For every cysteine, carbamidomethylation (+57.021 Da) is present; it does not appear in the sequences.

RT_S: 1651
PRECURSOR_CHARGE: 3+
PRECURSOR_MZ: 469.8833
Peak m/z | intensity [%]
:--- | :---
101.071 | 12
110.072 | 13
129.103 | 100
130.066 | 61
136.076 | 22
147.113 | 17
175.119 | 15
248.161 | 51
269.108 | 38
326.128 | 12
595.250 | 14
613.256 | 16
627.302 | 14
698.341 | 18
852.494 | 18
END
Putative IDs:
1. MHGWTPATYDTK: near certain
Modifications: none
Calculated monoisotopic mass: 1406.6289 Da
Backbone bonds with an ion: 7 of 11
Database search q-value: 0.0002
Precursor neutral mass: 1406.628 Da
Residues the ladder does not order: M1-H2, W4-T5, T8-D10
Ion assignments: 110.07 (immonium H), 129.10 (y1-H2O), 136.08 (immonium Y), 147.11 (y1), 248.16 (y2), 269.11 (b2), 326.13 (b3), 595.25 (b5-H2O), 613.26 (b5), 627.30 (y5), 698.34 (y6)

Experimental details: Material from Microbacterium sp. was analysed. Sample details: strain: HG3. Proteins were cut into peptides with trypsin. Tandem mass spectra were obtained on Q Exactive HF.